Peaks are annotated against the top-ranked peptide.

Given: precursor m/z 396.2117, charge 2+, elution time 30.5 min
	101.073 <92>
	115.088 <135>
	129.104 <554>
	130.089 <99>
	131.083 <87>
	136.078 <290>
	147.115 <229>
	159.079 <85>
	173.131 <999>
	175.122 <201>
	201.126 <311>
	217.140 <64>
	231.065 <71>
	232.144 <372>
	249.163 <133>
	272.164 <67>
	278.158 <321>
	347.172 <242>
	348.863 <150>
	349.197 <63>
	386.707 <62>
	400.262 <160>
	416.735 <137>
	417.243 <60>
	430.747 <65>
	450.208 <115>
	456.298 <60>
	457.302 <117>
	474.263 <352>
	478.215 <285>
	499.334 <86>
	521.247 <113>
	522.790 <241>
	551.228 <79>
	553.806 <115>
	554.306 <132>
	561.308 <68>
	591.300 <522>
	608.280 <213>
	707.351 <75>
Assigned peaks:
  175.122 y1
  232.144 y2
  347.172 y3
  478.215 y4
  591.300 y5
  201.126 b2
  173.131 a2
Peptide matches: {"TVIMN(+0.98)GR": "99%"}
Modifications: deamidation on N5; Elemental formula: C32H58N10O11S; Precursor mass error: +10.3 ppm; Cleavages seen: 5 of 6; Source protein: UDP-N-acetylglucosamine 1-carboxyvinyltransferase (murA, A0A1D2JY01); Taxon: Brochothrix thermosphacta; Neutral mass: 790.409 Da; Order taken from the database: T1-V2

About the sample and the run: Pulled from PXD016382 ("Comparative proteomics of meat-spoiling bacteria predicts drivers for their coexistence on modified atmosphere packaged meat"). Sample details: material: bacterial cells; medium: meat simulation medium; time: exponential growth phase. Peptides were generated by digestion with trypsin. MS2 spectra: HCD, acquired on Q Exactive HF-X.